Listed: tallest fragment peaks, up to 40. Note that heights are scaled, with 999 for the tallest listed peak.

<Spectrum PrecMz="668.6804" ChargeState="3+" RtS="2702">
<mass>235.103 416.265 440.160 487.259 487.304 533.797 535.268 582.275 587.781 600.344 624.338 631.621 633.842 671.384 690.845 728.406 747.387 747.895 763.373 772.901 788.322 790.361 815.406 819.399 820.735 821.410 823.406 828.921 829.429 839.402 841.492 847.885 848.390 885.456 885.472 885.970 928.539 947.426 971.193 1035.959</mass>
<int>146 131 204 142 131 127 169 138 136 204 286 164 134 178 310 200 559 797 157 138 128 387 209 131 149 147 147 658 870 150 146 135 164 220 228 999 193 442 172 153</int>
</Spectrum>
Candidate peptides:
- AYLYLDEAHSIGALGPTGR [99%]
Precursor mass error: +4.1 ppm; Backbone bonds with an ion: 10 of 18; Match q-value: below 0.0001; Precursor neutral mass: 2003.019 Da
Assignments: {"829.429": "y_16²⁺+i", "747.895": "y_15²⁺+i", "828.921": "y_16²⁺", "747.387": "y_15²⁺", "690.845": "y_14²⁺", "624.338": "b_5", "885.456": "y_17²⁺", "600.344": "y_6", "728.406": "y_8", "928.539": "y_10", "671.384": "y_7", "235.103": "b_2", "841.492": "y_9", "487.259": "y_5", "582.275": "b_10²⁺"}

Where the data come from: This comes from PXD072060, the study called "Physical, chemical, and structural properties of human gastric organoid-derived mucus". Organisms in this study: Homo sapiens and Sus scrofa domesticus. Digested with trypsin. Spectra were acquired on Bruker Daltonics timsTOF series.